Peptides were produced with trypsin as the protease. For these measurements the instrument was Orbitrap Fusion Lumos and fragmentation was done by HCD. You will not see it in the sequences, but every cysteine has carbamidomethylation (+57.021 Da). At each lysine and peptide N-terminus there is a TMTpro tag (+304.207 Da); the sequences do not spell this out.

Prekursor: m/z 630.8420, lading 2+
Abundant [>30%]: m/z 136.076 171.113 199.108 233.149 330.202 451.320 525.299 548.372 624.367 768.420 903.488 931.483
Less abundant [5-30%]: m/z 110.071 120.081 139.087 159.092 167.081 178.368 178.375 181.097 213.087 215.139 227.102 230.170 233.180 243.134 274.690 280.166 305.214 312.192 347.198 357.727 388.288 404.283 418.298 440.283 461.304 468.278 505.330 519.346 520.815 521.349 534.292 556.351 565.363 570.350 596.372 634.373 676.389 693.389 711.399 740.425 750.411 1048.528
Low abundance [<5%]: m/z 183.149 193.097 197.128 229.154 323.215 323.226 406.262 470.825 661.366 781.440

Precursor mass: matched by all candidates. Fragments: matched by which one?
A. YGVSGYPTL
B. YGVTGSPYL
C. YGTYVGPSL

Choice A, YGVSGYPTL. For the b and y ions, the match counts are 8 for A, 3 for B and 2 for C.

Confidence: 0.99
Fragment annotation:
imm(Y) 136.076
int(PT-28) 171.113
int(PT-18) 181.097
int(PT) 199.108
y2-18 215.139
y2 233.149
intact tag 305.214
y3-18 312.192
y3 330.202
a1 440.283
b1 468.278
b2 525.299
a3 596.372
b3 624.367
b4-18 693.389
b4 711.399
a5 740.425
b5-18 750.411
b5 768.420
a6 903.488
b6 931.483